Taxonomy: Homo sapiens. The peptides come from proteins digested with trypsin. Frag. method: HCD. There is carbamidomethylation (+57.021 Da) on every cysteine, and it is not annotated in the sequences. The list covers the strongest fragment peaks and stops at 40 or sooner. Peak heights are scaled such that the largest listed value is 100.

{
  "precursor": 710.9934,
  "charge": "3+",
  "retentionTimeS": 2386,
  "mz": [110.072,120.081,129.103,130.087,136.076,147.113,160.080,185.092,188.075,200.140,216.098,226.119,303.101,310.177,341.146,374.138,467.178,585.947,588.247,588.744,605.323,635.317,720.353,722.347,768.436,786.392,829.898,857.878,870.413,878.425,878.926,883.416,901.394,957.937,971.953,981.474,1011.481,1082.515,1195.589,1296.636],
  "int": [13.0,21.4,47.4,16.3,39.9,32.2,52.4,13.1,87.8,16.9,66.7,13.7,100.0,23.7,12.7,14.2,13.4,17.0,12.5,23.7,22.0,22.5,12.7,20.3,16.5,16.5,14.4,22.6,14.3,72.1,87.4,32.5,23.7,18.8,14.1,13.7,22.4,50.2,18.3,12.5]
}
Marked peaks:
y(1): 147.113
y(5): 605.323
y(6): 720.353
y(7): 883.416
y(8): 1011.481
y(9): 1082.515
y(10): 1195.589
y(11): 1296.636
y(15)^2: 829.898
y(16)^2: 878.425
y(1)-18: 129.103
y(1)-17: 130.087
imm(Y): 136.076
y(16)^2+i: 878.926
Interpretation: [+42.0106]-M[+15.9949]DAPSSSTTLAQYDNESKK (99%)
Mods: acetylation on the N-terminus and oxidation on M1
Formula: C87H139N23O37S
Calculated mass: 2129.9423 Da
Share of listed intensity explained: 41%
Bonds covered: 10 of 18
Neutral mass: 2129.958 Da
Residues whose order the peaks leave open: M1-A3, S5-T8, N15-K18